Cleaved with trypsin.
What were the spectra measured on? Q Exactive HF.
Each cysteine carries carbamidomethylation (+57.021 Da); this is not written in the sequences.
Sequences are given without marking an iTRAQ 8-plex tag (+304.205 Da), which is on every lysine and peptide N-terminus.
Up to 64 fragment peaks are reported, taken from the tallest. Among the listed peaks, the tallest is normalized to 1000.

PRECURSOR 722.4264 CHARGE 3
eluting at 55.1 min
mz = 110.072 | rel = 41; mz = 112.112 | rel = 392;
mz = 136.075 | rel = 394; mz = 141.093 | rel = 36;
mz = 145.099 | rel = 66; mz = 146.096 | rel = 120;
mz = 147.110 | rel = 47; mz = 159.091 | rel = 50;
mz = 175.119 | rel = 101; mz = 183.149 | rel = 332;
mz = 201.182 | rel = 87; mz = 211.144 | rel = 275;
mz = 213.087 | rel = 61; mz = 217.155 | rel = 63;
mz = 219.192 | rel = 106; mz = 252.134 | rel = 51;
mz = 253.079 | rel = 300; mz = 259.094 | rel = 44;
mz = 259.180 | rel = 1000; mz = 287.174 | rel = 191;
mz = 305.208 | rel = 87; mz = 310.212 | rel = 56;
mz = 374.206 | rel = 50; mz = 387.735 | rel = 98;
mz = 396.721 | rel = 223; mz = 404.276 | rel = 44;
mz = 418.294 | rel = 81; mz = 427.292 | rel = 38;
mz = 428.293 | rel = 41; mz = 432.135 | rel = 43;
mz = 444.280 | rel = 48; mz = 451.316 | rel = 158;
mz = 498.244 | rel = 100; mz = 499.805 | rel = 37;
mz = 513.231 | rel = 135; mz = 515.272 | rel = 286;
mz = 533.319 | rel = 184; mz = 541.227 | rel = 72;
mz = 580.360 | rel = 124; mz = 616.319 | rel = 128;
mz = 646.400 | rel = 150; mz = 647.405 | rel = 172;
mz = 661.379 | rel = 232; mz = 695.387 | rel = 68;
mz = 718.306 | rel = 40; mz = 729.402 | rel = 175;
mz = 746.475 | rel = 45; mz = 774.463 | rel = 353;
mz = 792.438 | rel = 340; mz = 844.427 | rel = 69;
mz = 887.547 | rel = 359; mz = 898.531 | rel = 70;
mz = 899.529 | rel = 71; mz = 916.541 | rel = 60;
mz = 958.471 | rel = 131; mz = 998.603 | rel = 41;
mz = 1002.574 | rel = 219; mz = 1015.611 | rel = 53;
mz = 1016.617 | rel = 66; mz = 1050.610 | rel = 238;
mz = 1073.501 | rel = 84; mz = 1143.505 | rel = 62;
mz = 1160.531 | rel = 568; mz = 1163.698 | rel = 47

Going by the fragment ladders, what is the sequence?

Neutral precursor mass: 2164.257 Da, from m/z 722.4264 at charge 3+.

y ladder, read from the C-terminal end, beginning with water plus a proton (19.018):
y1 451.316: +432.298 = K(+304.21)
y2 580.360: +129.044 = E
y3 695.387: +115.027 = D
y4 792.438: +97.051 = P
y6 1002.574: +210.136 = tentatively L/I + P, order unknown
Delta (MH+ - last y): 1162.69 = a gap that this step does not resolve

b ions, from the N-terminus, starting at a proton (1.007):
b1 418.294: +417.287 = L/I with the terminal +304.21
b2 533.319: +115.025 = D
b3 661.379: +128.060 = Q
b4 774.463: +113.084 = L/I
b5 887.547: +113.084 = L/I
b6 1050.610: +163.063 = Y
b7 1163.698: +113.088 = L/I

That gives LDQLLYL[210.136 Da]PDEK; these steps do not settle the rest. Mass does not tell L from I, so L stands for either.

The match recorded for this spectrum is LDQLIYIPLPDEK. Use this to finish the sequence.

PL accounts for the 210.136 gap (calc. 210.137).
Whole peptide: calculated 2164.260 Da, measured 2164.257.

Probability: 0.99
Matched peaks:
- 136.075: imm. Y
- 374.206: int(YIP)
- 396.721: y4 2+
- 418.294: b1
- 451.316: y1
- 533.319: b2
- 580.360: y2
- 661.379: b3
- 695.387: y3
- 774.463: b4
- 792.438: y4
- 887.547: b5
- 1002.574: y6
- 1050.610: b6
- 1163.698: b7